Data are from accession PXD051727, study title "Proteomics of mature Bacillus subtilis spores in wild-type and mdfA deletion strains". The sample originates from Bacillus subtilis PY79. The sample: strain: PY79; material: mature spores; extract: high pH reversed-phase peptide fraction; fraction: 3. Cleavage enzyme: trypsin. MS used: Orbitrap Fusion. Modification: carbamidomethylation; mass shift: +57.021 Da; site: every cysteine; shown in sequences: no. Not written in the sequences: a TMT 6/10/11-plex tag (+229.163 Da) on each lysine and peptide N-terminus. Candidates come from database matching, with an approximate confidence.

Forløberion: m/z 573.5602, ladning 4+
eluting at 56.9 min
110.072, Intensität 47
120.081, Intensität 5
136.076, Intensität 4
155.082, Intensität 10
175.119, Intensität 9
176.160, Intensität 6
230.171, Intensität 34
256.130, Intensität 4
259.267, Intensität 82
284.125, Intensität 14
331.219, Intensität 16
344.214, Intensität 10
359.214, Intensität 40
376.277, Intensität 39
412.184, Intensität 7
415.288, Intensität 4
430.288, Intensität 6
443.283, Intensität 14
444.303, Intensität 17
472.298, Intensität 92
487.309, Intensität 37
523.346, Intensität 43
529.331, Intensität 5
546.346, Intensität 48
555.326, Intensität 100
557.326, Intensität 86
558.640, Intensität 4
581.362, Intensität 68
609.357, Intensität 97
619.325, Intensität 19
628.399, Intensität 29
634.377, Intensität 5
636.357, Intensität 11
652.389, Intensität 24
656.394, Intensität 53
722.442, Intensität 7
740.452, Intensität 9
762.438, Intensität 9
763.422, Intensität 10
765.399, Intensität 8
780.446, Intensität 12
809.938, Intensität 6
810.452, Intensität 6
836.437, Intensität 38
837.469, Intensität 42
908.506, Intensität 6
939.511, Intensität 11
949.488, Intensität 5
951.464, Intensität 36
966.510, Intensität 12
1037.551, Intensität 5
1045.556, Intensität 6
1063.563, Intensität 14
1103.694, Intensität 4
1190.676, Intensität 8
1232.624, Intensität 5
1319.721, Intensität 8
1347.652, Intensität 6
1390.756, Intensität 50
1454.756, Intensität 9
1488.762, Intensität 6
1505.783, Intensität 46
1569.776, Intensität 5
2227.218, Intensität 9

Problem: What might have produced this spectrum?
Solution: EIHLN(+0.98)AEYKDPSLM(+15.99)R (0.98)

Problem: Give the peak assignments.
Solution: 110.072 immonium H, 136.076 immonium Y, 175.119 y1, 230.171 intact tag, 331.219 a1, 359.214 b1, 444.303 a2, 472.298 b2, 555.326 y5-CH4SO, 581.362 a3, 609.357 b3, 619.325 y5, 636.357 int YKD, 722.442 b4, 765.399 int EYKD, 837.469 b5, 908.506 b6, 1037.551 b7, 1190.676 y8-CH4SO, 1319.721 y9-CH4SO, 1390.756 y10-CH4SO, 1454.756 y10, 1505.783 y11-CH4SO, 1569.776 y11

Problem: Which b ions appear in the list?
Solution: b1, b2, b3, b4, b5, b6 and b7.

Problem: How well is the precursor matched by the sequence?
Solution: The expected m/z is 573.5581, making the error +3.7 ppm.

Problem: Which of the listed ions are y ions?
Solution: y1, y5, y10 and y11.

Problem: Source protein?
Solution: Inner spore coat protein H (cotH, Q45535), residues 77 to 91.